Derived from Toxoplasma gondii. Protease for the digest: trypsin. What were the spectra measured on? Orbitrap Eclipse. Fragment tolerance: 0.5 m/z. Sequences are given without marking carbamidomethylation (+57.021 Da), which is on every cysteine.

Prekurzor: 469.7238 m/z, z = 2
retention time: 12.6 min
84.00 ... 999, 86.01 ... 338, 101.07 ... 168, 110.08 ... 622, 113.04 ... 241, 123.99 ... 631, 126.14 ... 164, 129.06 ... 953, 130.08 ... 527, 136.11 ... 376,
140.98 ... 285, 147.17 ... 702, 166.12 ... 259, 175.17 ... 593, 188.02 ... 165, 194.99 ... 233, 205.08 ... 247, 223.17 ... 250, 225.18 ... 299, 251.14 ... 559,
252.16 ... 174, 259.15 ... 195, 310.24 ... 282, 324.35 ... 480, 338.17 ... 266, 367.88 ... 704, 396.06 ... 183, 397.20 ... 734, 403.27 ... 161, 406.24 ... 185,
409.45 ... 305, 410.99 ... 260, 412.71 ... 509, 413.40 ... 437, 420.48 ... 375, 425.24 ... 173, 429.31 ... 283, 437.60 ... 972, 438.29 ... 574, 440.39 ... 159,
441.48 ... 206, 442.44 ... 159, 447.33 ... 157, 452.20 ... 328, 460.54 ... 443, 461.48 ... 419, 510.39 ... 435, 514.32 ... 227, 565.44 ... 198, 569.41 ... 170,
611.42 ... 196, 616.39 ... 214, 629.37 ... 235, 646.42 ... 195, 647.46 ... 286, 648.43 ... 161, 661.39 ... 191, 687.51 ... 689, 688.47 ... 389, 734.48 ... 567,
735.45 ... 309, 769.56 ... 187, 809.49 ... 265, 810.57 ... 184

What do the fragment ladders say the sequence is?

The precursor m/z of 469.7238 at charge 2+ translates to a neutral mass of 937.433 Da.

y series, C-terminal residue first, counted from water plus a proton (19.018):
y1 147.17: +128.15 = K/Q
y2 310.24: +163.07 = Y
y3 397.20: +86.96 = S
y4 510.39: +113.19 = L/I
y5 647.46: +137.07 = H
y6 734.48: +87.02 = S
Step from the last y ion to MH+: 203.96 = a gap, perhaps F + G, or G + M(+15.99)

In the b series, reading runs from the N-terminus and begins at a proton (1.007):
b2 205.08: +204.07 = a gap, perhaps F + G, or G + M(+15.99)
b4 429.31: +224.23 = a gap, perhaps H + S
b6 629.37: +200.06 = a gap, perhaps A + E, or L/I + S, or T + V
Last b -> MH+ - H2O (whole peptide): 291.06 = a gap, perhaps C(+57.02) + M, or K/Q + Y

Sequence with mass gaps: {204.07}SHLSY(K/Q). I and L are not distinguished.

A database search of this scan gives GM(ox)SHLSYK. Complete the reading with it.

204.07 = GM(ox) (calculated 204.057)
The whole peptide comes to 937.433 Da, against 937.433 measured.

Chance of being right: 0.99
Matched peaks: y1 at 147.17, y2 at 310.24, y3 at 397.20, y4 at 510.39, y5 at 647.46, y5++ at 324.35, y6 at 734.48, y6++ at 367.88, y7++ at 441.48, b2 at 205.08, b4 at 429.31, b6 at 629.37, b6-H2O at 611.42, precursor-H2O++ at 460.54, imm L/I at 86.01, imm H at 110.08, imm Y at 136.11, y6 iso1 at 735.45